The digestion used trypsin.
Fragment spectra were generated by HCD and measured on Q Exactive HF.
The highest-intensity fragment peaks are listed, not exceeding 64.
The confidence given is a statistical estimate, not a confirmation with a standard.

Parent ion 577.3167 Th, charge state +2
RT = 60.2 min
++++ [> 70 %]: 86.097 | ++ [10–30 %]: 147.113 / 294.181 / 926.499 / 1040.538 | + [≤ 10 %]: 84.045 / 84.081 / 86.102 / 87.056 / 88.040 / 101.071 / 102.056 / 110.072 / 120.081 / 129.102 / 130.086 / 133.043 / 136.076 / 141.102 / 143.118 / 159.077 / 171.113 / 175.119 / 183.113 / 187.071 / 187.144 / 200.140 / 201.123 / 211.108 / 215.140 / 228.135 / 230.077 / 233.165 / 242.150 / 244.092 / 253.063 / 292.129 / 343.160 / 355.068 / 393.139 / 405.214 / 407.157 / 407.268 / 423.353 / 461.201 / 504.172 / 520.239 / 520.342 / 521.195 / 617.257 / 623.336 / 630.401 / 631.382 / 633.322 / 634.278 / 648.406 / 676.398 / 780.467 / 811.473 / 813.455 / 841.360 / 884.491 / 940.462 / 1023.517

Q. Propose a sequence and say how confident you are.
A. INDYQLLFK [confident]

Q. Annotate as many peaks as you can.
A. 86.10 (imm L/I); 147.11 (y1); 926.50 (y7); 1040.54 (y8); 294.18 (y2); 136.08 (imm Y); 407.27 (y3); 120.08 (imm F); 407.16 (DYQ internal); 520.34 (y4); 211.11 (b2-17); 129.10 (y1-18); 520.24 (DYQL internal); 228.14 (b2); 634.28 (b5); 648.41 (y5); 811.47 (y6); 242.15 (QL internal); 84.08 (imm K-17); 130.09 (y1-17); 617.26 (b5-17); 292.13 (YQ internal); 1023.52 (y8-17); 101.07 (imm Q); 343.16 (b3); 200.14 (a2); 230.08 (ND internal); 84.05 (imm Q-17); 393.14 (NDY internal); 405.21 (YQL internal); 631.38 (y5-17); 87.06 (imm N); 521.20 (NDYQ internal); 88.04 (imm D)
Probably mixed in: DAGLEFDVAHTSVLTR, charge 3, m/z 577.63; its peaks: 175.12 (y1); 187.07 (b2); 244.09 (b3); 676.40 (y6); 813.46 (y7); 884.49 (y8)